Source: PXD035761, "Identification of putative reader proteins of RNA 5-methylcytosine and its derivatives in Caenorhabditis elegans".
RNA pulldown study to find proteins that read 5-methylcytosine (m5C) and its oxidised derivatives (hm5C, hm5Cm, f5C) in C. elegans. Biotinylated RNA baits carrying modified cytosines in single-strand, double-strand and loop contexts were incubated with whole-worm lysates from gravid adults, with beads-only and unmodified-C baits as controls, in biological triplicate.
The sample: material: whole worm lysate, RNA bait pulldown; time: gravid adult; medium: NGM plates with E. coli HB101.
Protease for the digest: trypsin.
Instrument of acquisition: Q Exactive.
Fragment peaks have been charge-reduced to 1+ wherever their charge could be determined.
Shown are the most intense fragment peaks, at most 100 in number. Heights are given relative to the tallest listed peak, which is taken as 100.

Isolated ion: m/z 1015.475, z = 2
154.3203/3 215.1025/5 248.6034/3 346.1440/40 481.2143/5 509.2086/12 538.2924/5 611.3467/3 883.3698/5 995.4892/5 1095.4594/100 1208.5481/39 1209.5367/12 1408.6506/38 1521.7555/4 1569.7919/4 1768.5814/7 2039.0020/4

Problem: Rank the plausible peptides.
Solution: DVMYITVIPDDDDIYSR - 99%

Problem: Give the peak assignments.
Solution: 215.10 = b2, 346.14 = b3, 481.21 = a4, 509.21 = b4, 538.29 = y4, 883.37 = y7, 1095.46 = y9, 1208.55 = y10, 1408.65 = y12, 1521.76 = y13

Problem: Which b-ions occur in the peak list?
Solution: b2, b3 and b4.

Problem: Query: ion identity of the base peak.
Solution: That peak, m/z 1095.4594, is y9: the last 9 residues (PDDDDIYSR), charge 1+.